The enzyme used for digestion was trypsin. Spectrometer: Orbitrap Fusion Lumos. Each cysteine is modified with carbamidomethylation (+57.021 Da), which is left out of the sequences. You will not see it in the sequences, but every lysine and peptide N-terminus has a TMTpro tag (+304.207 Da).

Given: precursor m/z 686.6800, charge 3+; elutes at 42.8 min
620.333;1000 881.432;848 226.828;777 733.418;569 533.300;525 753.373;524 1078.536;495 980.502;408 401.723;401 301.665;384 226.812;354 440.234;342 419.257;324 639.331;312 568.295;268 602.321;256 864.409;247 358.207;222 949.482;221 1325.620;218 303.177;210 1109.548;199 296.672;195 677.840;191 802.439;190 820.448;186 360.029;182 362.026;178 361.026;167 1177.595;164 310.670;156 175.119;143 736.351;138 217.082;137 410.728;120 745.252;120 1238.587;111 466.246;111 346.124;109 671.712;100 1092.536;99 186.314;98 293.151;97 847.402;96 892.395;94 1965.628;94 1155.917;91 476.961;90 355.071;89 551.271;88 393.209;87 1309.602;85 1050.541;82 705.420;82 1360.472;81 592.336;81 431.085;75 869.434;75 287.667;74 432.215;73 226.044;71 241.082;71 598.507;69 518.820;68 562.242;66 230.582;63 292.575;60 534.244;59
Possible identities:
- NNSLSQ(+0.98)EVQNAQHQR: high, 99%
Modified residues: deamidation on Q6
Elemental formula: C77[13C]7H137N27[15N]2O31
Calculated mass: 2057.0211 Da
Precursor mass error: -1.4 ppm
Bond coverage: 14 of 14
Observed mass: 2057.018 Da
Peak identities: y1 +R 175.12, y2 +Q 303.18, y3 +H 440.23, y4 +Q 568.30, y5 +A 639.33, y6 +N 753.37, y7 +Q 881.43, y8 +V 980.50, y9 +E 1109.55, y10 +Q(+0.98) 1238.59, y11 +S 1325.62, b1 +N 419.26, b2 +N 533.30, b3 +S 620.33, b4 +L 733.42, b5 +S 820.45, b6 +Q(+0.98) 949.48, b7 +E 1078.54, b8 +V 1177.60, y4-NH3 551.27, y6-NH3 736.35, y7-NH3 864.41, b3-H2O 602.32, b5-H2O 802.44, b13-H2O(2+) 869.43, a3 592.34, a4 705.42, a7 1050.54, int. SQ(+0.98) 217.08, int. SQ(+0.98)E 346.12